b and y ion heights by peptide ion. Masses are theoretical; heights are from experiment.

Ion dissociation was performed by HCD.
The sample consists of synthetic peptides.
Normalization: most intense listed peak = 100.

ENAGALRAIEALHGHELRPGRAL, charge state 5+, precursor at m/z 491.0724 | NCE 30
132.102 ... 6 y1
244.093 ... 3 b2
257.161 ... 1 y5++
335.211 ... 3 y6++
369.212 ... 2 y10+++
391.753 ... 36 y7++
414.899 ... 35 y11+++
452.593 ... 3 y12+++
456.275 ... 2 y8++
476.272 ... 9 y13+++
519.287 ... 16 y14+++
524.804 ... 15 y9++
553.315 ... 100 y10++
556.981 ... 3 y15+++
580.660 ... 4 y16+++
605.333 ... 3 b12++
621.844 ... 48 y11++
678.386 ... 13 y12++
679.364 ... 3 b19+++
694.068 ... 2 y19+++
713.075 ... 10 y20+++
713.905 ... 9 y13++
736.754 ... 3 y21+++
778.426 ... 6 y14++

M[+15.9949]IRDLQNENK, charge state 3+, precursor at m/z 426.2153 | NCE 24
147.113 ... 13 y1
209.118 ... 1 b3++
252.624 ... 3 y4++
261.127 ... 3 b2
261.156 ... 37 y2
266.631 ... 16 b4++
316.654 ... 4 y5++
323.173 ... 11 b5++
387.202 ... 23 b6++
390.198 ... 15 y3
417.228 ... 1 b3
444.224 ... 2 b7++
504.241 ... 100 y4
508.760 ... 42 y8++
532.255 ... 29 b4
565.302 ... 26 y9++
632.300 ... 19 y5
645.339 ... 50 b5
745.384 ... 3 y6
773.397 ... 14 b6
887.440 ... 2 b7
1016.483 ... 2 b8

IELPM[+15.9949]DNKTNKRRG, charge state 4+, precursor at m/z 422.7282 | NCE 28
243.134 ... 12 b2
325.193 ... 2 y8+++
356.218 ... 1 b3
363.535 ... 1 y9+++
366.217 ... 1 y6++
412.547 ... 1 y10+++
430.265 ... 1 y7++
444.898 ... 100 y11+++
482.593 ... 28 y12+++
487.286 ... 4 y8++
525.607 ... 7 y13+++
544.800 ... 8 y9++
618.317 ... 7 y10++
666.844 ... 30 y11++
723.386 ... 1 y12++

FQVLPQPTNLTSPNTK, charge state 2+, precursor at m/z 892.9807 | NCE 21
147.113 ... 1 y1
248.160 ... 1 y2
276.134 ... 25 b2
375.203 ... 60 b3
459.256 ... 7 y4
488.287 ... 43 b4
546.288 ... 3 y5
585.340 ... 2 b5
600.815 ... 1 y11++
647.336 ... 3 y6
649.341 ... 28 y12++
705.883 ... 17 y13++
713.398 ... 8 b6
755.417 ... 5 y14++
760.420 ... 1 y7
819.446 ... 1 y15++
874.463 ... 2 y8
911.499 ... 1 b8
975.511 ... 1 y9
1025.542 ... 1 b9
1072.563 ... 18 y10
1138.625 ... 1 b10
1200.622 ... 2 y11
1239.673 ... 2 b11
1297.675 ... 100 y12
1326.705 ... 3 b12
1410.759 ... 10 y13
1509.827 ... 6 y14